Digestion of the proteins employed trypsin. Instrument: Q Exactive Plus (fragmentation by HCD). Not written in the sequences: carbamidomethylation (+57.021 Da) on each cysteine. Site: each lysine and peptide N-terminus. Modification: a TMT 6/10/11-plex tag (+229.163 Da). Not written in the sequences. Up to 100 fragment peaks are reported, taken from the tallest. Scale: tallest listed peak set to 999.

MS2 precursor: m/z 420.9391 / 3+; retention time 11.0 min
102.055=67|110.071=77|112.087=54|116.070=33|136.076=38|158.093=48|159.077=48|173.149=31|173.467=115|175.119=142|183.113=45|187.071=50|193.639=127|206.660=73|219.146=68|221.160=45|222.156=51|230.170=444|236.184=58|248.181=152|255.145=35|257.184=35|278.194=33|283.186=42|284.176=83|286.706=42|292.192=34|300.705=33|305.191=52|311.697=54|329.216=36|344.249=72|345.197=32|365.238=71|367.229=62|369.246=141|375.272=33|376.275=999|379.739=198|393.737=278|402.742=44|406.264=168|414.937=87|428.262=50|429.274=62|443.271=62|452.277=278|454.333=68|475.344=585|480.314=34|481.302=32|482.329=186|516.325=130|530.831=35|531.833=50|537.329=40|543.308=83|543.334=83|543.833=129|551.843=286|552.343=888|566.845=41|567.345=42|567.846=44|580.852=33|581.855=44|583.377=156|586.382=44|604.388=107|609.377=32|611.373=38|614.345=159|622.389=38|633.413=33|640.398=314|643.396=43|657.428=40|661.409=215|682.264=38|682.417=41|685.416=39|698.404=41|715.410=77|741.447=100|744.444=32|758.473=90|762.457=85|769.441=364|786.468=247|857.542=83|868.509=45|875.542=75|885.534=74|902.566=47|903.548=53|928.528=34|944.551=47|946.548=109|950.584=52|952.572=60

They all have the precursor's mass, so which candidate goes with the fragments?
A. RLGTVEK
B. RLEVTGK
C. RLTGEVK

It is C, RLTGEVK. How many b and y ions match? 9 for A, 7 for B and 14 for C.

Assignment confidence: firm
Assignments: 102.055 = Imm-E, 112.087 = Imm-R-17, 159.077 = internal-TG, 187.071 = internal-GE, 193.639 = b1^2, 230.170 = intact tag, 292.192 = b3-17^2, 300.705 = b3^2, 329.216 = b4^2, 376.275 = y1, 393.737 = b5^2, 414.937 = precursor-18^3, 443.271 = b6^2, 475.344 = y2, 482.329 = b2-17, 583.377 = b3-17, 586.382 = y3-18, 604.388 = y3, 640.398 = b4-17, 643.396 = y4-18, 657.428 = b4, 661.409 = y4, 744.444 = y5-18, 758.473 = a5, 762.457 = y5, 769.441 = b5-17, 786.468 = b5, 857.542 = a6, 868.509 = b6-17, 875.542 = y6, 885.534 = b6